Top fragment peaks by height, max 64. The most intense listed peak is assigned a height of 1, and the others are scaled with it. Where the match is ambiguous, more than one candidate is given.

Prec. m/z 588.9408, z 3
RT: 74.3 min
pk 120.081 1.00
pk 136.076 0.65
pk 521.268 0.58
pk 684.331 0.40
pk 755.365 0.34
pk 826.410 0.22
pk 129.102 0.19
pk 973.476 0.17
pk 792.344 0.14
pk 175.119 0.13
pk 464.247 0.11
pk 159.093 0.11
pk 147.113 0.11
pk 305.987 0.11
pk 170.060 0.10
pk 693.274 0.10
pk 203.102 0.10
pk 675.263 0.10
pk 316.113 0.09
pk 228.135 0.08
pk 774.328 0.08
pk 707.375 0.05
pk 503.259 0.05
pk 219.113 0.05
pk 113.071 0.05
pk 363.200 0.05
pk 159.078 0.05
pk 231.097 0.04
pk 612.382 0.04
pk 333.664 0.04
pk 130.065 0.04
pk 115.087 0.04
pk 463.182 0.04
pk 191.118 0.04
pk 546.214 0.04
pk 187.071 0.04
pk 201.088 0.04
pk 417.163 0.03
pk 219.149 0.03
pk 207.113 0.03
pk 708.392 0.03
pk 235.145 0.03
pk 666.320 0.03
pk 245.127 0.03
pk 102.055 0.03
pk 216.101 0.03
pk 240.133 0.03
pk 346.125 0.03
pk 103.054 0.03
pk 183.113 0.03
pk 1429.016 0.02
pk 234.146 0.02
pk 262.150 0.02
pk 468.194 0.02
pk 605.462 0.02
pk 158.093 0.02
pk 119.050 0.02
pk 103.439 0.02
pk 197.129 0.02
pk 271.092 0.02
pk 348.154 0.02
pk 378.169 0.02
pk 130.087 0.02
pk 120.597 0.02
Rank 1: TEDAEFVFAAYGTTSR
ID confidence: 99%
Close rivals: none
Modified residues: none
Molecular formula: C78H113N19O28
Explained intensity: 77%
Backbone bonds with an ion: 13 of 15
Protein: Ferredoxin/flavodoxin oxidoreductase,alpha subunit (CD630_01160, Q18CK8)
Protein positions: 245-260
Neutral mass: 1763.801 Da
Annotated peaks:
102.055  imm. E
120.081  imm. F
136.076  imm. Y
158.093  y1-NH3
159.078  int(GT)
175.119  y1
187.071  int(DA)
191.118  int(FA-CO)
201.088  int(AE)
203.102  a2
219.113  int(FA)
231.097  b2
245.127  y2-NH3
262.150  y2
316.113  int(EDA)
333.664  y6-H2O 2+
346.125  b3
348.154  int(AEF)
363.200  y3
417.163  b4
463.182  int(DAEF)
464.247  y4
503.259  y5-H2O
521.268  y5
666.320  y6-H2O
675.263  b6-H2O
684.331  y6
693.274  b6
755.365  y7
774.328  b7-H2O
792.344  b7
826.410  y8
973.476  y9

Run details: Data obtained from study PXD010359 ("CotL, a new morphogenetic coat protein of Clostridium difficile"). The sample originates from Clostridioides difficile 630. Conditions of this sample: strain: 630; material: spores; extract: total spore proteins, urea 8 M. The peptides result from digestion with trypsin. Acquisition details: instrument Q Exactive HF, fragmentation HCD.